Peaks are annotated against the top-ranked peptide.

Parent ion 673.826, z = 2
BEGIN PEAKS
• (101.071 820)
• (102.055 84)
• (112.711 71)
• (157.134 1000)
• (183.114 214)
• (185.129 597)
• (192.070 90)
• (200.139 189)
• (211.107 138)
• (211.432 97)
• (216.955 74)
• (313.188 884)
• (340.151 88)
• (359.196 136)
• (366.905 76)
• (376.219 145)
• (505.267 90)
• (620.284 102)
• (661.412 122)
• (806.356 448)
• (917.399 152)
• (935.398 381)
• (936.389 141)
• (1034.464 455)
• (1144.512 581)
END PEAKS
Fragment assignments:
- 101.071: imm(Q)
- 102.055: imm(E)
- 157.134: a2
- 185.129: b2
- 313.188: b3
- 359.196: y3-NH3
- 376.219: y3
- 505.267: y4
- 620.284: y5
- 806.356: y7
- 917.399: y8-H2O
- 935.398: y8
- 1034.464: y9
- 1144.512: y10-H2O
Call: ALQVEADN[Deamidated]EQTK
Estimated probability: 98%
Runners-up: nothing close
Modified residues: deamidation on N8; Monoisotopic mass: 1345.6361 Da; Cleavages seen: 7 of 11; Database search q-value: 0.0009; Taxon: Bacillus subtilis

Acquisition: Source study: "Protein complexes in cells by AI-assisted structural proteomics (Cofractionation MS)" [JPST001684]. Source species: Bacillus subtilis subsp. subtilis str. 168. Enzyme used for proteolysis: trypsin. Acquisition was done on Q Exactive.